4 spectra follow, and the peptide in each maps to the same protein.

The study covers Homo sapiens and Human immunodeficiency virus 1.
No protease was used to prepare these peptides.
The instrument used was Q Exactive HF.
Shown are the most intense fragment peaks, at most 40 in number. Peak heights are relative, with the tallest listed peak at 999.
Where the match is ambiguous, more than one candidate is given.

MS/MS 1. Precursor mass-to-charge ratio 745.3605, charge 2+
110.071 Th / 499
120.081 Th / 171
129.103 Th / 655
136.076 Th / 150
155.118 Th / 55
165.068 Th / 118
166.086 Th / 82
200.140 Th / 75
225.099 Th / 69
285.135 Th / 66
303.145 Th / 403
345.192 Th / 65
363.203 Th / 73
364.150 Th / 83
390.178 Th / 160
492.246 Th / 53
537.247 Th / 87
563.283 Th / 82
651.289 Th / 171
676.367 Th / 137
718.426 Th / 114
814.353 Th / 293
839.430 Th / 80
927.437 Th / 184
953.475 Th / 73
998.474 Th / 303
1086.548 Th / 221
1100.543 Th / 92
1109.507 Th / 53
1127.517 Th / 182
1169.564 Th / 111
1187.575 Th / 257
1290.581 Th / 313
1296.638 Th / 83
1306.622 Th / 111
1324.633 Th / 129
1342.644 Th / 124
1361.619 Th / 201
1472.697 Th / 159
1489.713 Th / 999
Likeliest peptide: KAYEALYNFSHF (high, 99%)
Assignments:
166.086,y1
303.145,y2
390.178,y3
537.247,y4
651.289,y5
814.353,y6
927.437,y7
998.474,y8
1127.517,y9
1290.581,y10
1361.619,y11
200.140,b2
363.203,b3
492.246,b4
563.283,b5
676.367,b6
839.430,b7
953.475,b8
1100.543,b9
1187.575,b10
1324.633,b11
285.135,y2-H2O
1109.507,y9-H2O
345.192,b3-H2O
1169.564,b10-H2O
1306.622,b11-H2O
1296.638,a11
1489.713,precursor
225.099,int. SH
364.150,int. AYE
110.071,imm. H
120.081,imm. F
136.076,imm. Y

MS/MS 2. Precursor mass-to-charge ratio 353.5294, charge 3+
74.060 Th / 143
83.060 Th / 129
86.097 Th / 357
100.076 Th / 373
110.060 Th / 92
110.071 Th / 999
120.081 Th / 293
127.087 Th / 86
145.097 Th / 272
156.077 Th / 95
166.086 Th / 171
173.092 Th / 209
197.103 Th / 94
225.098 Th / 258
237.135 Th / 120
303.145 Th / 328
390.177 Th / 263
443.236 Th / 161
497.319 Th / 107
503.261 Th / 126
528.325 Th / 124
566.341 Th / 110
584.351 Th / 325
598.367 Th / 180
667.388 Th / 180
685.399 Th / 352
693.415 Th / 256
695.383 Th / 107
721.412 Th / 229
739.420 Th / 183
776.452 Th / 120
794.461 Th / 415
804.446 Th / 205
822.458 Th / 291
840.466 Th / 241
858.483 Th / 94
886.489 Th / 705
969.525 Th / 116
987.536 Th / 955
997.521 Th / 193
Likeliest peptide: ATNRIISHF (high, 99%)
Assignments:
166.086,y1
303.145,y2
390.177,y3
503.261,y4
886.489,y7
987.536,y8
173.092,b2
443.236,b4
969.525,y8-H2O
145.097,a2
197.103,int. SH-CO
225.098,int. SH
497.319,int. NRII
74.060,imm. T
86.097,imm. L/I
110.071,imm. H
120.081,imm. F

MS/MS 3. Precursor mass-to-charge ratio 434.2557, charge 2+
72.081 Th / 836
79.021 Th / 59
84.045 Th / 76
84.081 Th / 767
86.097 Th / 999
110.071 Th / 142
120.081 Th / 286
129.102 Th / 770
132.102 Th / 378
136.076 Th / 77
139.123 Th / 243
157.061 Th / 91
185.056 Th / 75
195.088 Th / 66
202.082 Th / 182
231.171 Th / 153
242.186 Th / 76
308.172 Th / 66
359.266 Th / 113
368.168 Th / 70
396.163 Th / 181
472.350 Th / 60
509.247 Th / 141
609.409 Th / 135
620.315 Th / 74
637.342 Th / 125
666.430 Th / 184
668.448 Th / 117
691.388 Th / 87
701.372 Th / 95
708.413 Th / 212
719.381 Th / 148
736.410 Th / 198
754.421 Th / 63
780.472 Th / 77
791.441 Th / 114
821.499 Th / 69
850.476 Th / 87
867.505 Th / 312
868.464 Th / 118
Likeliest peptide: SNGHIKVL (high, 99%)
Assignments:
132.102,y1
231.171,y2
359.266,y3
472.350,y4
609.409,y5
666.430,y6
780.472,y7
202.082,b2
396.163,b4
509.247,b5
637.342,b6
736.410,b7
185.056,b2-NH3
620.315,b6-NH3
719.381,b7-NH3
368.168,a4
708.413,a7
867.505,precursor
195.088,int. GH
242.186,int. IK
308.172,int. GHI
72.081,imm. V
84.081,imm. K-NH3
86.097,imm. L/I
110.071,imm. H

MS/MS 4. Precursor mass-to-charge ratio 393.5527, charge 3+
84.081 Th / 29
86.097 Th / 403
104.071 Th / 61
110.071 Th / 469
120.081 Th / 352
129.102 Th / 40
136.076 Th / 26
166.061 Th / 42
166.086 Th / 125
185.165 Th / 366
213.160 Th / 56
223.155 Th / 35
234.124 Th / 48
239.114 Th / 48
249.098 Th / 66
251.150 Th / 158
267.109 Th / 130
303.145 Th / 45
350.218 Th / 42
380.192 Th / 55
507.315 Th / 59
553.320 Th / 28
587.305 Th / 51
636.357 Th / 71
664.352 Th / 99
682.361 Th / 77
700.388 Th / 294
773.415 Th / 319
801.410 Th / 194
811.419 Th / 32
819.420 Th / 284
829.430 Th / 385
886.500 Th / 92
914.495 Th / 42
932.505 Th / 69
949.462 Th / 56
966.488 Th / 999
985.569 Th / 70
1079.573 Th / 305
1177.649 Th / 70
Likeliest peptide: VLHEIRQHF (high, 99%)
Assignments:
166.086,y1
303.145,y2
587.305,y4
700.388,y5
829.430,y6
966.488,y7
1079.573,y8
213.160,b2
350.218,b3
811.419,y6-H2O
949.462,y7-NH3
185.165,a2
223.155,int. LH-CO
239.114,int. HE-CO
249.098,int. HE-H2O
251.150,int. LH
267.109,int. HE
380.192,int. LHE
86.097,imm. L/I
110.071,imm. H
120.081,imm. F

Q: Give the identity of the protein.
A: Activating signal cointegrator 1 complex subunit 3 (ASCC3, Q8N3C0, Homo sapiens).